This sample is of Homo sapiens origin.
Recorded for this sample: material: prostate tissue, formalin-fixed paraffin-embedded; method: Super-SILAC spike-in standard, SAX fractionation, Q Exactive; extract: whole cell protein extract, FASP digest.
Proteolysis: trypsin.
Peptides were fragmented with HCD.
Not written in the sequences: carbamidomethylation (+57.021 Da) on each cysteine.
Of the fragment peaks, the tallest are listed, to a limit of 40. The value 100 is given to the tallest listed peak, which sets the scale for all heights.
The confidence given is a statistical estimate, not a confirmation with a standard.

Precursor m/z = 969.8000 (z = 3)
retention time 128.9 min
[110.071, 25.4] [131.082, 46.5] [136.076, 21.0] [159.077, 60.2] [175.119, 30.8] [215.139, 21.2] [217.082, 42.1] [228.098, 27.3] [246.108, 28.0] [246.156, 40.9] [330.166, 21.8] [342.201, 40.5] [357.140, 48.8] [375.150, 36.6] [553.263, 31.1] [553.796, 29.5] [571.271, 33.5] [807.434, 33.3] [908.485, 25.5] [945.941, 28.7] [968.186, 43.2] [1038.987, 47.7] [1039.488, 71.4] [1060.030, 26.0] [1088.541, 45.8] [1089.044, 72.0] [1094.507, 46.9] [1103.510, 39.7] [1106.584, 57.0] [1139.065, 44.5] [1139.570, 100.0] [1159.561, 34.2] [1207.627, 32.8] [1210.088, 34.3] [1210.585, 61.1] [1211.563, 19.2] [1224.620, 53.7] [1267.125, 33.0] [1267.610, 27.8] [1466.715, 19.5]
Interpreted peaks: 110.07 Imm-H | 131.08 a2 | 136.08 Imm-Y | 159.08 b2 | 175.12 y1 | 215.14 internal LT | 217.08 internal SE | 228.10 b3-H2O | 246.11 b3 | 246.16 y2 | 330.17 internal SEL | 342.20 internal VIE | 357.14 b4-H2O | 375.15 b4 | 553.80 y10++ | 571.27 b6-H2O | 807.43 y7 | 908.49 y8 | 945.94 y18++ | 1038.99 y19++ | 1039.49 y19++ M+1 | 1094.51 y20-NH3++ | 1106.58 y10 | 1159.56 y21++ | 1207.63 y11 | 1210.09 y22++ | 1210.59 y22++ M+1 | 1466.72 y14
ID: SASELTLQWTEGHSGDTPTTGYVIEAR picked at isotope +1 [0.85]
PTMs: none
Intensity explained: 66%
Cleavages seen: 14 of 26
Source protein: Protein sidekick-1 (SDK1, Q7Z5N4)
Location: 1914-1940
Species: Homo sapiens
Order taken from the database: S1-A2, L7-Q8, T10-H13, S14-D16, P18-T19, G21-E25